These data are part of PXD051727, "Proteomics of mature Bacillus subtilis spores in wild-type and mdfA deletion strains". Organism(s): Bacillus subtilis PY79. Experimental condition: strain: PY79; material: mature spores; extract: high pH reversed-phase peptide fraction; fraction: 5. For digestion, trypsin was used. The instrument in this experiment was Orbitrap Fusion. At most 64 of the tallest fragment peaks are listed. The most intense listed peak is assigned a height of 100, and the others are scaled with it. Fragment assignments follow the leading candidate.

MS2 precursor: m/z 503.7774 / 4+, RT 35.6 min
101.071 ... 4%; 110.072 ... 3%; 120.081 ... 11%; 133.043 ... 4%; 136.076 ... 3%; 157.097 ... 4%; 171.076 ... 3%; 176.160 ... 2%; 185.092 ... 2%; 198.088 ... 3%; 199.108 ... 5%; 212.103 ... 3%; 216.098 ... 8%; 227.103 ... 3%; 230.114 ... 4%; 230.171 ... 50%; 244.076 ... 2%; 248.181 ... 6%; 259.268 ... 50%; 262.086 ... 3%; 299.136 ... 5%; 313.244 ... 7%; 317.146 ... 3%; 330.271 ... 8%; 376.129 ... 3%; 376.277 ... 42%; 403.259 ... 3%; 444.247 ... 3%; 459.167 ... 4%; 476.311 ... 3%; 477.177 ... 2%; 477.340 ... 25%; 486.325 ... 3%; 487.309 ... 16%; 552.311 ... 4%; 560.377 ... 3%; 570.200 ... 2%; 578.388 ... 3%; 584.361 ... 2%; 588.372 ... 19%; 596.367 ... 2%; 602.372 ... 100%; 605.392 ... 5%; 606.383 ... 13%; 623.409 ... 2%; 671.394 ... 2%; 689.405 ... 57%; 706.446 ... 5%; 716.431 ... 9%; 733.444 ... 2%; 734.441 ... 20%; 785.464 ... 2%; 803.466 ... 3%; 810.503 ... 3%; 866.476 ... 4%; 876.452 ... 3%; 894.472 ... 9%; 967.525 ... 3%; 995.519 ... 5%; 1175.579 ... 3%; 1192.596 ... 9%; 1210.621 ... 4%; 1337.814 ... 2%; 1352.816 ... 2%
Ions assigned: {"376.28": "y1", "602.37": "y3", "689.41": "y4", "606.38": "b3", "734.44": "b4", "894.47": "b5", "995.52": "b6", "1210.62": "b8", "487.31": "y2-H2O", "584.36": "y3-H2O", "671.39": "y4-H2O", "785.46": "y5-NH3", "588.37": "b3-H2O", "716.43": "b4-H2O", "1192.60": "b8-H2O", "330.27": "a1", "477.34": "a2", "578.39": "a3", "706.45": "a4", "866.48": "a5", "967.53": "a6", "157.10": "int(SP-CO)", "185.09": "int(SP)", "198.09": "int(TN-H2O)", "199.11": "int(PE-CO)", "212.10": "int(TQ-H2O)", "216.10": "int(TN)", "227.10": "int(PE)", "230.11": "int(TQ)", "244.08": "int(C(+57.02)T-H2O)", "262.09": "int(C(+57.02)T)", "299.14": "int(TNT-H2O)", "317.15": "int(TNT)", "376.13": "int(C(+57.02)TN)", "477.18": "int(C(+57.02)TNT)", "101.07": "Imm-Q", "120.08": "Imm-F", "133.04": "Imm-C(cam)", "230.17": "tag ion"}
Assignment: K(+229.16)FTQC(+57.02)TNTISPEK(+229.16)
Assignment confidence: 60%
Other contenders: (+229.16)-KFTQC(+57.02)TNTISPEK(+229.16) (confidence 35%)